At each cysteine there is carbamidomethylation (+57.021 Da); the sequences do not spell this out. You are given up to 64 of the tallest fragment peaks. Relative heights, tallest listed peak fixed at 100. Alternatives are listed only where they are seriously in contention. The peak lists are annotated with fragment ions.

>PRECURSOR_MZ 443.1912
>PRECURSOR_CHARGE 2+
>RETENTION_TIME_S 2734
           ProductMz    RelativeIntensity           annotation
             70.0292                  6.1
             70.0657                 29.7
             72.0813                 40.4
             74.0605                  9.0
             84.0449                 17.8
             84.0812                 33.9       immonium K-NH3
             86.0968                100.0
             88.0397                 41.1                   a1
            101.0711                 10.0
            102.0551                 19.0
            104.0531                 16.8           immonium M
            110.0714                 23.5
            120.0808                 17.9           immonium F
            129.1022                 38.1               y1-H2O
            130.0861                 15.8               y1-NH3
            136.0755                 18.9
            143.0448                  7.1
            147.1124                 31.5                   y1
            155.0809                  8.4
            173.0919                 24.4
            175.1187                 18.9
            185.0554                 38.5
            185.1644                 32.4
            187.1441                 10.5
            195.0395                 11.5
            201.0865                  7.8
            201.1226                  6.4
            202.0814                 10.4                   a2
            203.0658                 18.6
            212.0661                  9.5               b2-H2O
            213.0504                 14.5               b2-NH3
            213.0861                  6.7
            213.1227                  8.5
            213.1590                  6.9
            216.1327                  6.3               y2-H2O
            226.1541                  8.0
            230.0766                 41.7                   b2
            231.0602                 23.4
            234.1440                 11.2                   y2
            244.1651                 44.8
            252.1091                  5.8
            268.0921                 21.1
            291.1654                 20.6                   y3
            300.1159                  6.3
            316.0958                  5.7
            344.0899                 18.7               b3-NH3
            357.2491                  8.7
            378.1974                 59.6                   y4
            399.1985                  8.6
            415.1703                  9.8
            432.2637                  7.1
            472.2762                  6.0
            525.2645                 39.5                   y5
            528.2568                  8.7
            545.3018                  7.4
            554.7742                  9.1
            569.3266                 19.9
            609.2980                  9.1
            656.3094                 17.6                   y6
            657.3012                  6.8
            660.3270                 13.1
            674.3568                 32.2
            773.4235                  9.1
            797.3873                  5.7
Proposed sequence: DNMFSGSK, confident
Mods: none | Calculated monoisotopic mass: 884.3698 Da | Precursor error: -2.2 ppm | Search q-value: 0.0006 | Precursor neutral mass: 884.368 Da

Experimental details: Origin (species): Mus musculus. Sample conditions: material: whole brain lysate immunoprecipitate; treatment: anti-Gαo IP, GTPγS; dose: 100 µM nucleotide; extract: gel plug in-gel tryptic digest. The proteins had been digested by trypsin. Data acquired on Q Exactive Plus.